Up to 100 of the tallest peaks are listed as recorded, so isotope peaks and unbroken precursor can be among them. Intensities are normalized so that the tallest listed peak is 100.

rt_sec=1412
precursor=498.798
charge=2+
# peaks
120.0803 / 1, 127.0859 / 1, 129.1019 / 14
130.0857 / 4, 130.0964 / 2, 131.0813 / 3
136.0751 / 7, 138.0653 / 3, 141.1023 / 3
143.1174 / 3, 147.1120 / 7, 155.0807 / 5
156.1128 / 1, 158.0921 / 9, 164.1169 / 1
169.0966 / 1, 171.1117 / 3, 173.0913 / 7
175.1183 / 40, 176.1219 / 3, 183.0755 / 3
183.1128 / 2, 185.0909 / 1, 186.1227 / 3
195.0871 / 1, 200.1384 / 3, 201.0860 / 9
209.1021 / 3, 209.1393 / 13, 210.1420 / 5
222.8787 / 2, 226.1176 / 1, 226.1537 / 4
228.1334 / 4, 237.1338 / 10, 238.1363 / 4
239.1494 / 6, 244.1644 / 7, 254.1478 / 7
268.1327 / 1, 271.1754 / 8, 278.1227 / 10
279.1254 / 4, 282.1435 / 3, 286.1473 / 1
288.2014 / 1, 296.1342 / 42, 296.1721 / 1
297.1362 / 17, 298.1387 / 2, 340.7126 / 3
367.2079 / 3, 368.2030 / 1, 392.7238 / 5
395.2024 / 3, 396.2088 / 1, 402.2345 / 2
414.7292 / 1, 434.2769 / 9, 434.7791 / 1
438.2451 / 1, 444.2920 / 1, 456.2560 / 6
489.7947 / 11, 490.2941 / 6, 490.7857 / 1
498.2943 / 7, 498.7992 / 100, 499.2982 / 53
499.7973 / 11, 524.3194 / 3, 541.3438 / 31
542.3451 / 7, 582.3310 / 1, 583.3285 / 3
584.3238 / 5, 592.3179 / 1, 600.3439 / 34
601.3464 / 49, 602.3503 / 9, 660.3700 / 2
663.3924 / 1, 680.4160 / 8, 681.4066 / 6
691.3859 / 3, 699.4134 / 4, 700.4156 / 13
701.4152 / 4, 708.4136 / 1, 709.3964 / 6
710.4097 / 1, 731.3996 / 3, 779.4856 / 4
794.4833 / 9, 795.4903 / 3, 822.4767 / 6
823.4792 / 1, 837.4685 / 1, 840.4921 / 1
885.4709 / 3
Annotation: 175.1183 (y1), 288.2014 (y2), 444.2920 (y4), 541.3438 (y5), 271.1754 (y5++), 434.2769 (y8++), 201.0860 (b2), 456.2560 (b4), 709.3964 (b7), 822.4767 (b8), 158.0921 (y1-NH3), 524.3194 (y5-NH3), 680.4160 (y6-NH3), 340.7126 (y6-NH3++), 779.4856 (y7-NH3), 183.0755 (b2-H2O), 282.1435 (b3-H2O), 438.2451 (b4-H2O), 592.3179 (b6-H2O), 691.3859 (b7-H2O), 173.0913 (a2), 681.4066 (a7), 794.4833 (a8), 489.7947 (prec-H2O++), 498.7992 (prec++), 254.1478 (internal-PGV), 176.1219 (y1 iso1), 434.7791 (y8++ iso1), 490.2941 (prec-H2O++ iso1), 499.2982 (prec++ iso1), 499.7973 (prec++ iso2), 542.3451 (y5 iso1), 795.4903 (a8 iso1), 823.4792 (b8 iso1)
Interpretation: EAVRPGVLR (firm)
PTMs: none
Molecular formula: C43H77N15O12
Theoretical neutral mass: 995.5876 Da
Explained intensity: 51%
Cleavages seen: 6 of 8
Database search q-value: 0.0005
Organism: Mus musculus
Neutral mass: 995.581 Da
Residues whose order the peaks leave open: V3-R4, G6-V7
Likely interfering peptide: SAHVPSLQR (2+, m/z 497.77): 296.1342 (b3), 395.2024 (b4), 600.3439 (y5), 699.4134 (y6)

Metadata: The sample was taken from Mus musculus. The sample: material: male germ cells; fraction: fraction 3. Protein cleavage by trypsin. How were the spectra acquired? On Q Exactive HF, using HCD.